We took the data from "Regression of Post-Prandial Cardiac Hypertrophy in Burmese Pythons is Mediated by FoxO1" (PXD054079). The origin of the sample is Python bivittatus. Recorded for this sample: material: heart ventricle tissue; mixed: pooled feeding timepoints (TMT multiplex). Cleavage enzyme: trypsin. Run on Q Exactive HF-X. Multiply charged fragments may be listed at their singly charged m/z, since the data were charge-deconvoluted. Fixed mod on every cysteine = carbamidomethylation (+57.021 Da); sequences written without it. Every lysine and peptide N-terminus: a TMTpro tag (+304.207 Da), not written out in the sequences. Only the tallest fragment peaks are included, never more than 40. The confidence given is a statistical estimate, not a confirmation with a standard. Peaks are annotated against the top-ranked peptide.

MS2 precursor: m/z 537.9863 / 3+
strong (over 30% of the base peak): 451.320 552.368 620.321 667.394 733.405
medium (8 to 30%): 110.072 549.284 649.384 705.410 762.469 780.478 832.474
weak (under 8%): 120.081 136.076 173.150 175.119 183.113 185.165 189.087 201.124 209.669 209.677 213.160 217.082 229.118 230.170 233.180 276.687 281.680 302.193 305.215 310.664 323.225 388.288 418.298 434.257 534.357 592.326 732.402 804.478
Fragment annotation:
mz,ion
451.320,y1
552.368,y2
276.687,y2²⁺
667.394,y3
780.478,y4
434.257,b1
549.284,b2
620.321,b3
733.405,b4
832.474,b5
534.357,y2-H2O
649.384,y3-H2O
762.469,y4-H2O
592.326,a3
705.410,a4
804.478,a5
185.165,int. LV-CO
189.087,int. DT-CO
201.124,int. LD-CO
213.160,int. LV
217.082,int. DT
229.118,int. LD
305.215,intact tag
Suggested sequence: EDALVLDTK
Confidence: confident, 99%
Modifications: only the fixed ones
Elemental formula: C59[13C]14H124N12[15N]4O23
Error: -0.3 ppm
Protein: Protein unc-45 homolog B (UNC45B, A0A9F2WF69)
Protein positions: 262-270
Observed mass: 1610.937 Da
Order not shown by the fragments: none